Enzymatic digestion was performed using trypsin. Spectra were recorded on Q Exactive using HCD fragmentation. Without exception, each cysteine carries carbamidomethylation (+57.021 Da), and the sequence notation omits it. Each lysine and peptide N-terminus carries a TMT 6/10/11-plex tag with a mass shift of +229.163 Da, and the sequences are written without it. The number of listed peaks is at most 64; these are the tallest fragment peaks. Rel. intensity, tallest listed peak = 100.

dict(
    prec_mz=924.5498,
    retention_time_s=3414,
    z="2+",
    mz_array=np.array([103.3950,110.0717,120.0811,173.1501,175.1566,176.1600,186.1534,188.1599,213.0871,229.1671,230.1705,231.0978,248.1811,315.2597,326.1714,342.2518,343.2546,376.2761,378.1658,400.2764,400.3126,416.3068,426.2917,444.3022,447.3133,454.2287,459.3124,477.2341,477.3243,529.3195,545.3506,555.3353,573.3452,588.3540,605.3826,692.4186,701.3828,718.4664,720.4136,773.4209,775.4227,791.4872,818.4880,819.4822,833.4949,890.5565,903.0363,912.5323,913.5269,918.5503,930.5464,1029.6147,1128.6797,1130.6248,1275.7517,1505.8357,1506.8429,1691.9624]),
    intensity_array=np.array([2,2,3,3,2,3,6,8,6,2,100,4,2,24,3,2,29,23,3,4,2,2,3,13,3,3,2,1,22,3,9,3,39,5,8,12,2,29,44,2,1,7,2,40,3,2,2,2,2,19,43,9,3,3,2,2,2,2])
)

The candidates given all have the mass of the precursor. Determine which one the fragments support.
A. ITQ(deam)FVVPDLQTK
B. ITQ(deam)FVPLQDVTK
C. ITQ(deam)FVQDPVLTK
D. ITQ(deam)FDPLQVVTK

A
Matched b and y ions stand at 17 for A, 11 for B, 11 for C and 9 for D.

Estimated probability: 99%
Peak labels:
| m/z | ion |
|---|---|
| 120.08 | Imm-F |
| 213.09 | internal-PD |
| 230.17 | intact tag |
| 231.10 | internal-TQ(deam) |
| 315.26 | a1 |
| 326.17 | internal-PDL |
| 343.25 | b1 |
| 376.28 | y1 |
| 378.17 | internal-TQ(deam)F |
| 416.31 | a2 |
| 426.29 | b2-H2O |
| 444.30 | b2 |
| 454.23 | internal-PDLQ |
| 459.31 | y2-H2O |
| 477.23 | internal-TQ(deam)FV |
| 477.32 | y2 |
| 545.35 | a3 |
| 555.34 | b3-H2O |
| 573.35 | b3 |
| 588.35 | y3-NH3 |
| 605.38 | y3 |
| 692.42 | a4 |
| 718.47 | y4 |
| 720.41 | b4 |
| 791.49 | a5 |
| 819.48 | b5 |
| 833.49 | y5 |
| 890.56 | a6 |
| 912.53 | y6-H2O |
| 913.53 | y6-NH3 |
| 918.55 | b6 |
| 930.55 | y6 |
| 1029.61 | y7 |
| 1128.68 | y8 |
| 1130.62 | b8 |
| 1275.75 | y9 |
| 1505.84 | y11 |
| 1506.84 | y11 M+1 |